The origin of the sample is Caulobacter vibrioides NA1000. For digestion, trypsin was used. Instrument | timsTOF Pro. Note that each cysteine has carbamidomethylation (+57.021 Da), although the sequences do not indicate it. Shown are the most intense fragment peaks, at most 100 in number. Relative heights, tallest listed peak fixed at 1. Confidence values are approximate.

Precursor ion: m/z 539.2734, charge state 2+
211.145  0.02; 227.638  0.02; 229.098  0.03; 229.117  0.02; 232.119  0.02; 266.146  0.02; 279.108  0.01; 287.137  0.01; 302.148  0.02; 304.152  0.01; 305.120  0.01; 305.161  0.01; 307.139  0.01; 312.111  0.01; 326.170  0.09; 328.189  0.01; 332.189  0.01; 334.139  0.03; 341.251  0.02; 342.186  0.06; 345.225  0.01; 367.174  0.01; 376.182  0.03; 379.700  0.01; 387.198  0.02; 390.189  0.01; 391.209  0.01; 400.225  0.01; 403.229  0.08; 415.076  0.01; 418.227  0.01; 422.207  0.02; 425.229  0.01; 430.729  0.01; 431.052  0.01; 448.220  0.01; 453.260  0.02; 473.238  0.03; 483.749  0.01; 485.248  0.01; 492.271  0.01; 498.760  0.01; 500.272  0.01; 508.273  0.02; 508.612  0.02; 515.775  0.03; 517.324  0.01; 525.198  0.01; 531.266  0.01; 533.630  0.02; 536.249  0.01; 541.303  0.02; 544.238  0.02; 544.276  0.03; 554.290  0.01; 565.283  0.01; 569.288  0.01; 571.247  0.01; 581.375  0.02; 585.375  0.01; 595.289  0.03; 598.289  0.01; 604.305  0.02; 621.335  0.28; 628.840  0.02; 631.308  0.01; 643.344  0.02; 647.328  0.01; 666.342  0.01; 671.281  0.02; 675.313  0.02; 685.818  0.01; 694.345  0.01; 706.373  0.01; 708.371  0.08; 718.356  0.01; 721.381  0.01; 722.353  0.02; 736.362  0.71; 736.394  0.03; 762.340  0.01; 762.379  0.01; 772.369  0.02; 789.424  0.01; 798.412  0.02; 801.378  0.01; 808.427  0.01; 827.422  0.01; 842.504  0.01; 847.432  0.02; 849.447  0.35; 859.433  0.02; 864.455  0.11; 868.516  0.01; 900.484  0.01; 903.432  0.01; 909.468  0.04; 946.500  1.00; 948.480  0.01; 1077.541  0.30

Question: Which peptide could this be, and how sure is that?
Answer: MPIDFAVER, probability 0.99

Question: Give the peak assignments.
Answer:
mz,ion
403.23,y3
621.34,y5
736.36,y6
849.45,y7
425.23,y7^2
946.50,y8
229.10,b2
342.19,b3
675.31,b6
903.43,b8
287.14,y2-NH3
604.31,y5-NH3
718.36,y6-H2O
1077.54,p
211.15,internal PI
229.12,internal ID
326.17,internal PID
334.14,internal DFA
473.24,internal PIDF
544.28,internal PIDFA
643.34,internal PIDFAV